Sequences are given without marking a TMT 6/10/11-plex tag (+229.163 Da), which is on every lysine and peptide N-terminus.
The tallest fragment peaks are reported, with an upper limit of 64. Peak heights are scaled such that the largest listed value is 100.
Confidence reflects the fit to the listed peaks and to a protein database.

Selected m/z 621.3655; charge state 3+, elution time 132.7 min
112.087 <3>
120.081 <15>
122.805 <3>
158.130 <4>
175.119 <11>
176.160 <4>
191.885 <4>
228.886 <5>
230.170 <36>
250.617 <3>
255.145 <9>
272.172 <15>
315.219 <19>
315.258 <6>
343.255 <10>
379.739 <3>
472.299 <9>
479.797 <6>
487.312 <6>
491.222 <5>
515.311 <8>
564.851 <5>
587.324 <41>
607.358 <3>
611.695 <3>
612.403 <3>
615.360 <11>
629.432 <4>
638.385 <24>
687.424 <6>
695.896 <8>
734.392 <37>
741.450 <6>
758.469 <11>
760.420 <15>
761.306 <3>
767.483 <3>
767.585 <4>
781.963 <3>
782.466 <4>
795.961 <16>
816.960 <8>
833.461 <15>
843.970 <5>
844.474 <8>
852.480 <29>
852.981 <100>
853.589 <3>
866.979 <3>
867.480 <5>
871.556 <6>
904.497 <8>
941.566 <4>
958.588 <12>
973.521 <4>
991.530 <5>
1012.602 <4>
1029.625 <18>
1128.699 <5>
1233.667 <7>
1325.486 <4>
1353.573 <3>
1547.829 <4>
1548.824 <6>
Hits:
1. IEDFVASLEKPR (high, 99%)
Molecular formula: C79[13C]8H142N18[15N]2O24
Theoretical neutral mass: 1861.0715 Da
Error: +1.7 ppm
Share of listed intensity explained: 64%
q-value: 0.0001
What each peak is: immonium R-NH3 = 112.087, immonium F = 120.081, y1 = 175.119, intact tag = 230.170, y2-NH3 = 255.145, y2 = 272.172, y3++ = 315.219, a1 = 315.258, b1 = 343.255, y4++ = 379.739, b2 = 472.299, y6++ = 479.797, y7++ = 515.311, y8++ = 564.851, b3 = 587.324, y3-NH3 = 612.403, precursor-H2O+++ = 615.360, y3 = 629.432, y9++ = 638.385, internal-SLEK = 687.424, y10++ = 695.896, b4 = 734.392, y4-NH3 = 741.450, y4 = 758.469, y11++ = 760.420, b10++ = 795.961, b5 = 833.461, y5 = 871.556, b6 = 904.497, y6-NH3 = 941.566, y6 = 958.588, b7-H2O = 973.521, b7 = 991.530, y7-NH3 = 1012.602, y7 = 1029.625, y8 = 1128.699, b9 = 1233.667

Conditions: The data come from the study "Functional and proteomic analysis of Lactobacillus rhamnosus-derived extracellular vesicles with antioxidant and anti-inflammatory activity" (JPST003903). The origin of the sample is Lacticaseibacillus rhamnosus. The sample: strain: BS-Pro-8 (KCTC 15876BP); material: bacterial vesicles (extracellular vesicles and cell-derived vesicles, pooled); method: TMT 6-plex, nano-LC C18, Orbitrap Exploris 480; tmt channels: extracellular vesicles and cell-derived vesicles. Digestion of the proteins employed trypsin. Fragmentation was done with HCD.